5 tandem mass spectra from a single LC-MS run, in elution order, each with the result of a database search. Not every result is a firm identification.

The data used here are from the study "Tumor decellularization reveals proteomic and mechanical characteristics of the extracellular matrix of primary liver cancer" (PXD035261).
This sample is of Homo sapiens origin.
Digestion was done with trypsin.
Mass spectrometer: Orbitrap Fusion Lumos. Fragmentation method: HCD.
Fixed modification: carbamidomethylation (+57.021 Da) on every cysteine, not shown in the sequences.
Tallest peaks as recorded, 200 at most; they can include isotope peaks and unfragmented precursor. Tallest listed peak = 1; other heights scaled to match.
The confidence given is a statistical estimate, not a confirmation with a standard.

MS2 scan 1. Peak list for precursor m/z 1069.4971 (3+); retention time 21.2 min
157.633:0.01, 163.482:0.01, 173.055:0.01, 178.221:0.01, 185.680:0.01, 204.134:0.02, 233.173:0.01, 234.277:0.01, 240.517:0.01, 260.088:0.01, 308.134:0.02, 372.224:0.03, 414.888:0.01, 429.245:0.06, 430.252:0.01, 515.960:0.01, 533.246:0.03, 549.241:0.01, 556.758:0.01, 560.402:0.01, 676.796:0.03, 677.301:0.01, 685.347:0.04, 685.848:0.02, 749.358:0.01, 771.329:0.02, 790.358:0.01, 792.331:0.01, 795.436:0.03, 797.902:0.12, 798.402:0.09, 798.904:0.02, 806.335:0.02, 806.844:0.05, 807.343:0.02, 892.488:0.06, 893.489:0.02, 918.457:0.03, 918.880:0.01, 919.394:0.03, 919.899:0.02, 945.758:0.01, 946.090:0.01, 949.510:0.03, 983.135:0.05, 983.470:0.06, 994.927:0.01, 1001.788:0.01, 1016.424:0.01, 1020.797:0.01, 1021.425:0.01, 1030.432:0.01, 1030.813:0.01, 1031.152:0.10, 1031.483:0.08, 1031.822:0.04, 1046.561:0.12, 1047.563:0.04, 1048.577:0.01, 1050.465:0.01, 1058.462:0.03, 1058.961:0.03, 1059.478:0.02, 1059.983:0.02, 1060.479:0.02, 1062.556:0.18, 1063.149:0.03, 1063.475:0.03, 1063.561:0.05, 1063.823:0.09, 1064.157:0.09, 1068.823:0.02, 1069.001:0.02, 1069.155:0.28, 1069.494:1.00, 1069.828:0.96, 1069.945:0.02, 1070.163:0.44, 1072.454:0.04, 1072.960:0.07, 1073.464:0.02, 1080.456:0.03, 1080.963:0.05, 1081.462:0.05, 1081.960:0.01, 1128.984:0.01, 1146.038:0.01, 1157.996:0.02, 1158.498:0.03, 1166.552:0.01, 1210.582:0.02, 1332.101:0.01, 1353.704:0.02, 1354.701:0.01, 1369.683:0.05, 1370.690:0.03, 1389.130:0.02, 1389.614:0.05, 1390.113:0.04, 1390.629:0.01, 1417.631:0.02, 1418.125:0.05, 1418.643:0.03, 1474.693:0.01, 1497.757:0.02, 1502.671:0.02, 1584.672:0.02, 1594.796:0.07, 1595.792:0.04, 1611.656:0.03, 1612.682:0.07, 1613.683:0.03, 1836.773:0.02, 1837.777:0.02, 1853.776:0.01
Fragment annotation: 1069.494 = prec 3+ | 1069.828 = prec 3+ M+1 | 1070.163 = prec 3+ M+2 | 1062.556 = y12 | 797.902 = y18 2+ | 1031.152 = y35 3+ | 1063.823 = prec-NH3 3+ | 1064.157 = prec-NH3 3+ M+1 | 798.402 = y18 2+ M+1 | 1031.483 = y35 3+ M+1 | 1612.682 = b18 | 1594.796 = y18 | 1072.960 = b24 2+ | 429.245 = y5 | 983.470 = y33 3+ M+1 | 892.488 = y10 | 983.135 = y33 3+ | 1369.683 = y15 | 806.844 = b18 2+ | 1063.561 = y12 M+1 | 1389.614 = b31 2+ | 1031.822 = y35 3+ M+2 | 1595.792 = y18 M+1 | 1390.113 = b31 2+ M+1 | 685.347 = y15 2+ | 1370.690 = y15 M+1 | 918.457 = y21 2+ | 533.246 = int PGAP(ox)GH | 1613.683 = b18 M+1 | 949.510 = y11 | 795.436 = y9 | 1158.498 = b26 2+ M+1 | 372.224 = y4 | 893.489 = y10 M+1 | 1073.464 = b24 2+ M+1 | 1157.996 = b26 2+ | 685.848 = y15 2+ M+1 | 204.134 = y2 | 308.134 = int P(ox)GH | 798.904 = y18 2+ M+2 | 807.343 = b18 2+ M+1 | 1497.757 = y17 | 771.329 = b9 | 430.252 = y5 M+1 | 260.088 = b3 | 173.055 = b2
Best candidate: DGSPGGKGDRGENGSP(ox)GAPGAP(ox)GHP(ox)GPP(ox)GPVGPAGK
Confidence in the match: very low
Alternatives: DGSP(ox)GGKGDRGENGSPGAPGAP(ox)GHP(ox)GPP(ox)GPVGPAGK (very low)
Localization is not certain.
Precursor neutral mass: 3205.469 Da

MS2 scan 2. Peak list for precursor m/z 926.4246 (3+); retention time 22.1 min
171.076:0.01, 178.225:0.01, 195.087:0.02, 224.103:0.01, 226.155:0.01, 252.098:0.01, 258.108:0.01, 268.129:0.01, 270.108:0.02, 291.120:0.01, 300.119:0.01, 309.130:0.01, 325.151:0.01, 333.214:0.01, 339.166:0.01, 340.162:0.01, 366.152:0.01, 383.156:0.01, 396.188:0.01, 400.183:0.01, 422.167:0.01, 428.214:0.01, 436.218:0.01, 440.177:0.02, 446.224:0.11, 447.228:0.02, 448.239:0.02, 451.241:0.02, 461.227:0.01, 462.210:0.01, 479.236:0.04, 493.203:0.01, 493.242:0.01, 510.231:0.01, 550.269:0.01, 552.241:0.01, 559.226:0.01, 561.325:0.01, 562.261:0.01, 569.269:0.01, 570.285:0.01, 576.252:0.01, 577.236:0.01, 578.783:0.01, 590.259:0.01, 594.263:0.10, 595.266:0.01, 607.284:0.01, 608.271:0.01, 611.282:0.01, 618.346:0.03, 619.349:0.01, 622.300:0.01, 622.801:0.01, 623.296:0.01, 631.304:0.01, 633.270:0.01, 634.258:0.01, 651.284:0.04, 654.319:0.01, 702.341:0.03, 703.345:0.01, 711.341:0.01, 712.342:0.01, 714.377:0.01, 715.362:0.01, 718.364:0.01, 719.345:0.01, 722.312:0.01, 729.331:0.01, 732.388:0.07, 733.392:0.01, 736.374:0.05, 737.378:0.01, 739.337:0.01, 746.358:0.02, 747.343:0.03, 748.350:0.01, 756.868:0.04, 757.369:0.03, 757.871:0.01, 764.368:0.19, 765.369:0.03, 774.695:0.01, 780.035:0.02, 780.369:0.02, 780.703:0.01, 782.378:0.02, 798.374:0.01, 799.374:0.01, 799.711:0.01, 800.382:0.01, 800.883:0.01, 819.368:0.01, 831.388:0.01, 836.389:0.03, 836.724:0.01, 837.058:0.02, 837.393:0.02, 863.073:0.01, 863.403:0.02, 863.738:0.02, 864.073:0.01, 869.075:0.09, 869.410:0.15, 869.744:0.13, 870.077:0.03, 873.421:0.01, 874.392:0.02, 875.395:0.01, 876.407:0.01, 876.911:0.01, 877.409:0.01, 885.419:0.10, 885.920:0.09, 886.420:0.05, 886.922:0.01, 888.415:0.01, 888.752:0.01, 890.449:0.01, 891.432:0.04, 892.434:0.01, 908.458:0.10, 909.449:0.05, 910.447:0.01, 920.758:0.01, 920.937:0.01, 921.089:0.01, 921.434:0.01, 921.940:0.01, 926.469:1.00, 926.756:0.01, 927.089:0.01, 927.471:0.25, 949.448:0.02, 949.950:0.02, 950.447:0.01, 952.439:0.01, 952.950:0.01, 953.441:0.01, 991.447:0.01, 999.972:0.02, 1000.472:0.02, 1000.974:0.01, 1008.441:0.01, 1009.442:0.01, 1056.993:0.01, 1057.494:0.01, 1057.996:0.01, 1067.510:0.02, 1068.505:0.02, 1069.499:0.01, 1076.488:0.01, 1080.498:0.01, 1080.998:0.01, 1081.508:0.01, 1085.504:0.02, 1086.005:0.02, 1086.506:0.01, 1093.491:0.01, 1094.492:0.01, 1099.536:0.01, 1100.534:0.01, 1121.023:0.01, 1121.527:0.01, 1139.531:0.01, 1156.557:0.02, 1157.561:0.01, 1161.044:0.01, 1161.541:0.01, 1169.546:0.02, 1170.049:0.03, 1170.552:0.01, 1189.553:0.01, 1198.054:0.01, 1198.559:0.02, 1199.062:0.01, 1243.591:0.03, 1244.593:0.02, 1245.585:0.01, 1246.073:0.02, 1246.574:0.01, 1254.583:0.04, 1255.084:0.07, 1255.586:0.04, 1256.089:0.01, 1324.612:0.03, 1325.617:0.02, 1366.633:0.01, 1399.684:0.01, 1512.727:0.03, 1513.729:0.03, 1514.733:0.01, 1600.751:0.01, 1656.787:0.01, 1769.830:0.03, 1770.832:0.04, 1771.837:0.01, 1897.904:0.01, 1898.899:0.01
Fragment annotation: 869.410 = y29 3+ M+1 | 869.744 = y29 3+ M+2 | 446.224 = y4 | 885.419 = y19 2+ | 869.075 = y29 3+ | 885.920 = y19 2+ M+1 | 1255.084 = y28 2+ M+1 | 886.420 = y19 2+ M+2 | 1255.586 = y28 2+ M+2 | 1254.583 = y28 2+ | 1770.832 = y19 M+1 | 756.868 = y16 2+ | 1769.830 = y19 | 1512.727 = y16 | 870.077 = y29 3+ M+3 | 757.369 = y16 2+ M+1 | 1243.591 = y13 | 1170.049 = y26 2+ M+1 | 702.341 = y7 | 1513.729 = y16 M+1 | 949.448 = y21 2+ | 1198.559 = y27 2+ M+1 | 447.228 = y4 M+1 | 999.972 = y22 2+ | 1156.557 = y12 | 874.392 = y9 | 949.950 = y21 2+ M+1 | 1244.593 = y13 M+1 | 1169.546 = y26 2+ | 270.108 = b3 | 1085.504 = y24 2+ | 1000.472 = y22 2+ M+1 | 1086.005 = y24 2+ M+1 | 440.177 = b5 | 300.119 = int P(ox)GE | 1099.536 = y11 | 1170.552 = y26 2+ M+2 | 1157.561 = y12 M+1 | 1093.491 = b26-H2O 2+ | 757.871 = y16 2+ M+2 | 1086.506 = y24 2+ M+2 | 268.129 = int GPP(ox) | 1198.054 = y27 2+ | 1199.062 = y27 2+ M+2 | 1514.733 = y16 M+2 | 1771.837 = y19 M+2 | 920.937 = y20 2+ | 950.447 = y21 2+ M+2 | 1057.494 = y23 2+ M+1 | 921.434 = y20 2+ M+1 | 1000.974 = y22 2+ M+2 | 703.345 = y7 M+1 | 578.783 = y12 2+ | 876.407 = y19-H2O 2+ | 608.271 = b7 | 622.300 = y13 2+ | 258.108 = int P(ox)GS | 252.098 = b3-H2O | 339.166 = int P(ox)GPA | 1008.441 = b12 | 436.218 = int PP(ox)GPA | 1256.089 = y28 2+ M+3 | 1100.534 = y11 M+1 | 631.304 = y6 | 1056.993 = y23 2+ | 340.162 = int PAGN | 428.214 = y4-H2O | 622.801 = y13 2+ M+1 | 1161.541 = y26-NH3 2+ M+1 | 383.156 = b4 | 1161.044 = y26-NH3 2+ | 836.724 = y28 3+ | 590.259 = b7-H2O | 400.183 = y8-H2O 2+ | 396.188 = int P(ox)GPAG | 921.940 = y20 2+ M+2 | 1121.023 = y25 2+ | 1897.904 = y21 | 875.395 = y9 M+1 | 1189.553 = y27-NH3 2+ | 921.089 = prec-NH3 3+ M+1 | 1121.527 = y25 2+ M+1 | 550.269 = y11 2+ | 1057.996 = y23 2+ M+2 | 876.911 = y19-H2O 2+ M+1 | 422.167 = b5-H2O | 920.758 = prec-NH3 3+ | 1399.684 = y15 | 886.922 = y19 2+ M+3 | 1076.488 = y24-H2O 2+ | 493.242 = int PP(ox)GPAG | 877.409 = y19-H2O 2+ M+2 | 510.231 = int P(ox)GPAGN | 952.439 = b22 2+ | 1898.899 = y21 M+1 | 1139.531 = y12-NH3 | 325.151 = int GPP(ox)G | 1009.442 = b12 M+1 | 1656.787 = y18
Best candidate: DGPP(ox)GPAGNTGAP(ox)GSP(ox)GVSGPKGDAGQP(ox)GEK
Confidence in the match: medium
Alternatives: nothing close
Precursor neutral mass: 2776.252 Da

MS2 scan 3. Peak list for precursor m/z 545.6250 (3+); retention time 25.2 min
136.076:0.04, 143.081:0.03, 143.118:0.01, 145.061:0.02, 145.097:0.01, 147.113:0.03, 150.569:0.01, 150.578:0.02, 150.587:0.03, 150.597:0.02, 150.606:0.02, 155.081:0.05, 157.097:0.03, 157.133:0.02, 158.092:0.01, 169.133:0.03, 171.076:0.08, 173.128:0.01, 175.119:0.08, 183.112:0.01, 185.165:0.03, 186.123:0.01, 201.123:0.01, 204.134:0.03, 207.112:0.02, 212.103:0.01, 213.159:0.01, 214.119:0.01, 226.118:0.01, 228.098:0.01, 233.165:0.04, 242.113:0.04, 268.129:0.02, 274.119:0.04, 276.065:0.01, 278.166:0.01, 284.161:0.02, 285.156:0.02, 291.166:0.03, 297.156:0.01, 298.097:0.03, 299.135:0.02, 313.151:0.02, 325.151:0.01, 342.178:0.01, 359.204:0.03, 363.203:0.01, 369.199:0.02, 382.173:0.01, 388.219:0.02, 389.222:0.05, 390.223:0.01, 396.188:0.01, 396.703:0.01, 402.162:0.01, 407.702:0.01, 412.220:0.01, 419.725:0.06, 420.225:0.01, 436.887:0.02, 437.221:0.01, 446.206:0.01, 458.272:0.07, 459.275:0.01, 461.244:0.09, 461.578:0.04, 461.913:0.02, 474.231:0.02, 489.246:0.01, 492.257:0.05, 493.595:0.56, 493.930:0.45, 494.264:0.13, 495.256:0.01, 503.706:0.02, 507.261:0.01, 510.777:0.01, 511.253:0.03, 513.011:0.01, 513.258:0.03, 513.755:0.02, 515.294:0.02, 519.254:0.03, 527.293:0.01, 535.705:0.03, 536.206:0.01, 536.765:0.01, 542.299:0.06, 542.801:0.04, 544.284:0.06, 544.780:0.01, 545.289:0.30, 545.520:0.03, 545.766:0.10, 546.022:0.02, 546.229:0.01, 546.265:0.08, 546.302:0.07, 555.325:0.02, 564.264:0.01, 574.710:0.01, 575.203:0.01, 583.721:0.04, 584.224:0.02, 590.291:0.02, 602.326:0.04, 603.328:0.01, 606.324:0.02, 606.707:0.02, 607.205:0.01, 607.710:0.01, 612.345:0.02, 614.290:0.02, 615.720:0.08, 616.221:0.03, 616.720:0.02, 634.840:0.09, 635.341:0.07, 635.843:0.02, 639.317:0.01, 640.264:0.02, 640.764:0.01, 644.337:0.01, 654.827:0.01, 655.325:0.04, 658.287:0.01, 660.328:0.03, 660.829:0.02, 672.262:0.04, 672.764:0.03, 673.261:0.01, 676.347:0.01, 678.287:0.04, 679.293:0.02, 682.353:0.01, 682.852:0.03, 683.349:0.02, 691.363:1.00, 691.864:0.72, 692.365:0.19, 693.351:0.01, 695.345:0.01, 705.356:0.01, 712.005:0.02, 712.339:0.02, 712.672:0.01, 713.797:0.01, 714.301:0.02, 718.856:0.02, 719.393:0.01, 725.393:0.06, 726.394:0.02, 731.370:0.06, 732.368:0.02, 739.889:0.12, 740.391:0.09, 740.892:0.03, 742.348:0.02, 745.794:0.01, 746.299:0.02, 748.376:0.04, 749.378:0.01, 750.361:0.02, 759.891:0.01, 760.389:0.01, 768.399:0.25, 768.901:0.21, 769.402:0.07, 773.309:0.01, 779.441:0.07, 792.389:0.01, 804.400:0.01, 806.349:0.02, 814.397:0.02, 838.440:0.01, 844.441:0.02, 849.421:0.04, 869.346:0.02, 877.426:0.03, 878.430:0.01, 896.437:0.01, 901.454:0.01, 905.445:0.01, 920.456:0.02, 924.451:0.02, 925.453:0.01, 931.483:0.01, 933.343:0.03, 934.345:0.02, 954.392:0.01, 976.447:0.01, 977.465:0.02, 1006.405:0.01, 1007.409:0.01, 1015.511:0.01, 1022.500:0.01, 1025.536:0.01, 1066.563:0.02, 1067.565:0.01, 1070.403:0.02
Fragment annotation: 691.363 = y13 2+ | 691.864 = y13 2+ M+1 | 493.595 = y14 3+ | 493.930 = y14 3+ M+1 | 768.399 = y15 2+ | 768.901 = y15 2+ M+1 | 692.365 = y13 2+ M+2 | 494.264 = y14 3+ M+2 | 739.889 = y14 2+ | 461.244 = y13 3+ | 740.391 = y14 2+ M+1 | 634.840 = y12 2+ | 175.119 = y1 | 635.341 = y12 2+ M+1 | 458.272 = y4 | 769.402 = y15 2+ M+2 | 542.299 = y10 2+ | 731.370 = y14-NH3 2+ | 461.578 = y13 3+ M+1 | 542.801 = y10 2+ M+1 | 682.852 = y13-NH3 2+ | 157.097 = b2 | 740.892 = y14 2+ M+2 | 284.161 = int P(ox)GL | 683.349 = y13-NH3 2+ M+1 | 461.913 = y13 3+ M+2 | 606.324 = y11 2+ | 285.156 = y5-H2O 2+ | 268.129 = int GPP(ox) | 299.135 = int P(ox)GQ | 1066.563 = y10-NH3 | 635.843 = y12 2+ M+2 | 158.092 = y1-NH3 | 325.151 = int GPP(ox)G | 682.353 = y13-H2O 2+ | 760.389 = y15-NH3 2+ M+1 | 644.337 = y6 | 759.891 = y15-NH3 2+ | 412.220 = int QP(ox)GL | 396.188 = int PP(ox)GQ | 459.275 = y4 M+1 | 1067.565 = y10-NH3 M+1
Best candidate: VGPP(ox)GQP(ox)GLRGEP(ox)GIR
Confidence in the match: medium
Alternatives: nothing close
Precursor neutral mass: 1633.853 Da

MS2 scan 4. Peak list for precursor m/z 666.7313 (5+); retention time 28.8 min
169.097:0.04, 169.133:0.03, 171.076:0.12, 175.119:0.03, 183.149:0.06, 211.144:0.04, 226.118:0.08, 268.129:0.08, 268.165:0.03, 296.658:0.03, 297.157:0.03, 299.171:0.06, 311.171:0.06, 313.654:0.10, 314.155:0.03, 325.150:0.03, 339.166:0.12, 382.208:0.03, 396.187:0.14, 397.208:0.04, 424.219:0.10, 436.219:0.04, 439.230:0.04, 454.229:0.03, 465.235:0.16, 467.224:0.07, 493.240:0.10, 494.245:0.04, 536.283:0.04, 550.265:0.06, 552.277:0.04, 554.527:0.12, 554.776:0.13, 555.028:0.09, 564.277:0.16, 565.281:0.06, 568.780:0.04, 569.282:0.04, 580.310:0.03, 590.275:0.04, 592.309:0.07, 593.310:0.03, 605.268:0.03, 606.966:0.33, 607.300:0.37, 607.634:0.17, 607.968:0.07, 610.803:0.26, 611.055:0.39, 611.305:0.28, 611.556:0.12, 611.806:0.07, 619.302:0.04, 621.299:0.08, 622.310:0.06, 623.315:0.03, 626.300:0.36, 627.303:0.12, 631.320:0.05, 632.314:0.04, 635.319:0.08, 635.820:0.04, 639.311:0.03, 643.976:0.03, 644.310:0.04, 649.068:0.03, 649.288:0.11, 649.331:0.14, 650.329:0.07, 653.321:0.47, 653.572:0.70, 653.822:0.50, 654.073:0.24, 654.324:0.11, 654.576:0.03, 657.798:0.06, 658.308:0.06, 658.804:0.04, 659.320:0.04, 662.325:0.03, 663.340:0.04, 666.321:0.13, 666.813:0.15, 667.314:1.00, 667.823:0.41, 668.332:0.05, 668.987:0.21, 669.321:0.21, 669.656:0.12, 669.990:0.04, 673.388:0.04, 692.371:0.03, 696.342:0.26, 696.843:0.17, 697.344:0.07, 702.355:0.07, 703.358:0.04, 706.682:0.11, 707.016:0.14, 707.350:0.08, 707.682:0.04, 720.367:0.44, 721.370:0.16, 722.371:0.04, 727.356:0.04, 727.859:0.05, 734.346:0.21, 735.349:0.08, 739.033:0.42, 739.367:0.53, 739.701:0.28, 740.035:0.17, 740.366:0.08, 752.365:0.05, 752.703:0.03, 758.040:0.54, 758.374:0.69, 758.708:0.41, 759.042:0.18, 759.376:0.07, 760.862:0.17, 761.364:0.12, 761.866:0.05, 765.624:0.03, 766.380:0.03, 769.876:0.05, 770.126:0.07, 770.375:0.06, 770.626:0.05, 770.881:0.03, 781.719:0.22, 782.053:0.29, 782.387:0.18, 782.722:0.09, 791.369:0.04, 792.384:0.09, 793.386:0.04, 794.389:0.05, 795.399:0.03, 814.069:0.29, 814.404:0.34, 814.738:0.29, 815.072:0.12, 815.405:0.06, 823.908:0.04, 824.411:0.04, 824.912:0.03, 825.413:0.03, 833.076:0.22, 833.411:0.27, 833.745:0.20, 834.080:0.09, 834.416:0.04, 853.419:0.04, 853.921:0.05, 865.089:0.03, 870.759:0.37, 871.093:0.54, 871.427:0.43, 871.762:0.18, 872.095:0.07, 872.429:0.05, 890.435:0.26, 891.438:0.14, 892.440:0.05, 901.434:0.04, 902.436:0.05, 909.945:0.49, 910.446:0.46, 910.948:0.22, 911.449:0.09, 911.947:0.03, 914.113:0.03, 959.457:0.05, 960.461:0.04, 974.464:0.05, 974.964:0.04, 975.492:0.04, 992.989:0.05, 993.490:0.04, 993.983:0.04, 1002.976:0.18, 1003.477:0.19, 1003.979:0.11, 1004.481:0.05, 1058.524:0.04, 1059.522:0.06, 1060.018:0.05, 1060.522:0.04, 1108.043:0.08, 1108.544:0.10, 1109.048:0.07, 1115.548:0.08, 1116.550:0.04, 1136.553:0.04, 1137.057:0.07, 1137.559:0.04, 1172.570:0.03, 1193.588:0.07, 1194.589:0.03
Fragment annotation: 758.374 = y23 3+ M+1 | 758.040 = y23 3+ | 871.093 = y27 3+ M+1 | 739.367 = y22 3+ M+1 | 909.945 = y18 2+ | 910.446 = y18 2+ M+1 | 720.367 = b9 | 871.427 = y27 3+ M+2 | 739.033 = y22 3+ | 758.708 = y23 3+ M+2 | 607.300 = y18 3+ M+1 | 870.759 = y27 3+ | 626.300 = y6 | 814.404 = y25 3+ M+1 | 606.966 = y18 3+ | 814.738 = y25 3+ M+2 | 782.053 = y24 3+ M+1 | 814.069 = y25 3+ | 611.305 = y12 2+ | 739.701 = y22 3+ M+2 | 833.411 = y26 3+ M+1 | 890.435 = b11 | 696.342 = y14 2+ | 781.719 = y24 3+ | 833.076 = y26 3+ | 910.948 = y18 2+ M+2 | 668.987 = y20 3+ | 669.321 = y20 3+ M+1 | 833.745 = y26 3+ M+2 | 1003.477 = y20 2+ M+1 | 759.042 = y23 3+ M+3 | 871.762 = y27 3+ M+3 | 1002.976 = y20 2+ | 782.387 = y24 3+ M+2 | 760.862 = y15 2+ | 696.843 = y14 2+ M+1 | 607.634 = y18 3+ M+2 | 740.035 = y22 3+ M+3 | 721.370 = b9 M+1 | 707.016 = y21 3+ M+1 | 891.438 = b11 M+1 | 396.187 = int P(ox)GPAG | 649.331 = b8 | 761.364 = y15 2+ M+1 | 171.076 = int P(ox)G | 627.303 = y6 M+1 | 815.072 = y25 3+ M+3 | 669.656 = y20 3+ M+2 | 339.166 = int P(ox)GPA | 706.682 = y21 3+ | 1003.979 = y20 2+ M+2 | 313.654 = y6 2+ | 424.219 = b5 | 1108.544 = y22 2+ M+1 | 493.240 = int PP(ox)GPAG | 911.449 = y18 2+ M+3 | 782.722 = y24 3+ M+3 | 834.080 = y26 3+ M+3 | 1108.043 = y22 2+ | 1115.548 = b14 | 707.350 = y21 3+ M+2 | 268.129 = int GPP(ox) | 226.118 = int GPA | 650.329 = b8 M+1 | 611.806 = y12 2+ M+1 | 607.968 = y18 3+ M+3 | 1137.057 = y23 2+ M+1 | 1109.048 = y22 2+ M+2 | 702.355 = b9-H2O | 592.309 = b7 | 697.344 = y14 2+ M+2 | 467.224 = int P(ox)GPAGA | 1059.522 = y21 2+ | 299.171 = int P(ox)GK | 183.149 = int PL-CO | 761.866 = y15 2+ M+2 | 892.440 = b11 M+2 | 1004.481 = y20 2+ M+3 | 631.320 = b8-H2O | 974.464 = y19 2+ | 853.921 = y17 2+ M+1 | 1060.018 = y21 2+ M+1 | 1116.550 = b14 M+1 | 436.219 = int PP(ox)GPA | 1136.553 = y23 2+ | 974.964 = y19 2+ M+1 | 669.990 = y20 3+ M+3 | 659.320 = y13-NH3 2+ | 397.208 = int PLGE | 1060.522 = y21 2+ M+2 | 169.097 = int PA | 853.419 = y17 2+ | 494.245 = int PP(ox)GPAG M+1 | 1058.524 = b13 | 901.434 = y18-NH3 2+ | 707.682 = y21 3+ M+3 | 211.144 = int PL | 722.371 = b9 M+2 | 1137.559 = y23 2+ M+2 | 703.358 = b9-H2O M+1 | 268.165 = int GPL | 692.371 = a9 | 175.119 = y1 | 297.157 = int PAGA | 314.155 = y6 2+ M+1 | 593.310 = b7 M+1 | 325.150 = int GPP(ox)G
Best candidate: VGPP(ox)GPAGAP(ox)GPAGPLGEP(ox)GKEGP(ox)PGLRGDP(ox)GSHGR
Confidence in the match: low
Alternatives: VGP(ox)PGPAGAP(ox)GPAGPLGEP(ox)GKEGPP(ox)GLRGDP(ox)GSHGR (very low)
Localization is not certain.
Precursor neutral mass: 3328.620 Da

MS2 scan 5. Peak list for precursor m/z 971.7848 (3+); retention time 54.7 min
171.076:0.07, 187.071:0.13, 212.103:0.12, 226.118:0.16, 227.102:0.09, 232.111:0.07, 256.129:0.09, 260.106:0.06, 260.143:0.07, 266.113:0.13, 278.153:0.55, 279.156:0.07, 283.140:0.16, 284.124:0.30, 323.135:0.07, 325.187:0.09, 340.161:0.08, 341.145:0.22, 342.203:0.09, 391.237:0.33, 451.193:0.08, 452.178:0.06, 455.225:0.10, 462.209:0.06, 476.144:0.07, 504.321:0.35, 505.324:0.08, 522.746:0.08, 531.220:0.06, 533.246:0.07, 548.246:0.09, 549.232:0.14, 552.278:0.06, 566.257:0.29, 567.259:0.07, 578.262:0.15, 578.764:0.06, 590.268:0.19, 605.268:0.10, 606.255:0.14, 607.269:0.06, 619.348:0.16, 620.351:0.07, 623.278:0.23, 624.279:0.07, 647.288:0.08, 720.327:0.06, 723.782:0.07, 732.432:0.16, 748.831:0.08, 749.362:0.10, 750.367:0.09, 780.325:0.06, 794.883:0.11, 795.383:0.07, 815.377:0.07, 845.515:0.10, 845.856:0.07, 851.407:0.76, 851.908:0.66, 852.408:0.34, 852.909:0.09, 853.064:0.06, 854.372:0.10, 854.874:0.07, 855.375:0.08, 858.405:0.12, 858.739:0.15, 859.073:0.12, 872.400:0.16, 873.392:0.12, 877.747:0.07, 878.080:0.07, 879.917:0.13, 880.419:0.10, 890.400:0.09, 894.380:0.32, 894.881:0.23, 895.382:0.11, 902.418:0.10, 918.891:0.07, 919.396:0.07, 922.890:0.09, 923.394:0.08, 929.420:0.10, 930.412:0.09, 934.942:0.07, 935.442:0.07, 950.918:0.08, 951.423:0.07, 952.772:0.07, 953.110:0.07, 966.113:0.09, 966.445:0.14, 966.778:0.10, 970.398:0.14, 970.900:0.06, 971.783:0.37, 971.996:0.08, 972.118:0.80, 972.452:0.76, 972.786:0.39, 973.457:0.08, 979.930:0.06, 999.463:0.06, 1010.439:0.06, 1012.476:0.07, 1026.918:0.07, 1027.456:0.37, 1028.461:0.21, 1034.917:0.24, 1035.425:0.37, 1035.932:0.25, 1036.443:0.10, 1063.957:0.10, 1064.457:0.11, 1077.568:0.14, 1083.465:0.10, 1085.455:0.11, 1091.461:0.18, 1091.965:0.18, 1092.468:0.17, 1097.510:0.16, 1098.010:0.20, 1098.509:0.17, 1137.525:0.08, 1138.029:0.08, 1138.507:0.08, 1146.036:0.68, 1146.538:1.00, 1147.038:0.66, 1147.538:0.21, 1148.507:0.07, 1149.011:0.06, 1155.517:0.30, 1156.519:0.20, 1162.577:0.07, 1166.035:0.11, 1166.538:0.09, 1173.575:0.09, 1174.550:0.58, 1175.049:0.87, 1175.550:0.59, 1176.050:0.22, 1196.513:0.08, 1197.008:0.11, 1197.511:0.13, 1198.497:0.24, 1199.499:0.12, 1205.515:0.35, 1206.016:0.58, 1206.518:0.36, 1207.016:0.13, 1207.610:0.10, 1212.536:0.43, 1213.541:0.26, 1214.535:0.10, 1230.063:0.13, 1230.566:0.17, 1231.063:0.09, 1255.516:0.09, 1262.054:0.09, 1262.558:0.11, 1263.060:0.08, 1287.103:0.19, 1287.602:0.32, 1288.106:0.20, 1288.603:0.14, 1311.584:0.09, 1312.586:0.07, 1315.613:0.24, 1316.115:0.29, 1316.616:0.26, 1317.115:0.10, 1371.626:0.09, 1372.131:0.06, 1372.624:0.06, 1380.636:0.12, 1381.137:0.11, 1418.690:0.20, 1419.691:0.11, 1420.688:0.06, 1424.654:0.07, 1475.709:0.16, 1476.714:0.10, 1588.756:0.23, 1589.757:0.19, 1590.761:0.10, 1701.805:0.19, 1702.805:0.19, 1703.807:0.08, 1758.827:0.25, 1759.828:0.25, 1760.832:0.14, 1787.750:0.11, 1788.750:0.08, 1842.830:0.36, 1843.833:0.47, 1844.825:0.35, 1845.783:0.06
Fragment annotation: nothing assigned
Best candidate: no peptide assigned
Precursor neutral mass: 2912.333 Da